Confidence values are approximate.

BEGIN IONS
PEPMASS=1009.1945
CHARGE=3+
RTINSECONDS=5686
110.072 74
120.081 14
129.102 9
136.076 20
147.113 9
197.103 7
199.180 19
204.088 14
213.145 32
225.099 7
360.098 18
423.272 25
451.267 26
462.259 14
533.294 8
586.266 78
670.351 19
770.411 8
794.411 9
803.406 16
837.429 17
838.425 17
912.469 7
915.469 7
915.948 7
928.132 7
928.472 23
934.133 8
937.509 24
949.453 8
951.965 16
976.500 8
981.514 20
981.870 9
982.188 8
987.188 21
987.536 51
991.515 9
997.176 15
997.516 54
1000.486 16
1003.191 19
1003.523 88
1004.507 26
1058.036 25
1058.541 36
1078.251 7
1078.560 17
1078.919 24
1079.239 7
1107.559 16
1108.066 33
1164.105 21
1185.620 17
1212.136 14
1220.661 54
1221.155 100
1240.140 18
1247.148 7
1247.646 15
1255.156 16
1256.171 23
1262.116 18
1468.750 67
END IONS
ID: LLSHC(diox)LLVTLASHHPADFTPAVHASLDK
Probability correct: 40%
Other contenders: -
Observed mass: 3024.562 Da
Ions assigned:
147.113  y1
462.259  y4
533.294  y5
670.351  y6
937.509  y9
1185.620  y11
1468.750  y14
803.406  y15²⁺
1058.036  y20²⁺
1107.559  y21²⁺
1164.105  y22²⁺
1220.661  y23²⁺
451.267  b4
586.266  b5
1247.148  b23²⁺
129.102  y1-H2O
1212.136  y23-NH3²⁺
794.411  b7-H2O
770.411  b14-H2O²⁺
199.180  a2
423.272  a4
1003.191  precursor-H2O³⁺
1003.523  precursor-NH3³⁺
197.103  internal SH-CO
225.099  internal SH
360.098  internal SHC(diox)
110.072  immonium H
120.081  immonium F
1058.541  y20²⁺ iso1
1108.066  y21²⁺ iso1
1221.155  y23²⁺ iso1
1247.646  b23²⁺ iso1

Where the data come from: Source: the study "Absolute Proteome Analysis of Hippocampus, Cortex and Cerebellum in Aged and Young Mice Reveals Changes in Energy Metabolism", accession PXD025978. The sample under study is from Mus musculus. Conditions of this sample: strain: C57BL/10J; extract: SDS lysate, MED FASP LysC and trypsin digest. For digestion, trypsin was used. Acquisition details: instrument Q Exactive HF, fragmentation HCD.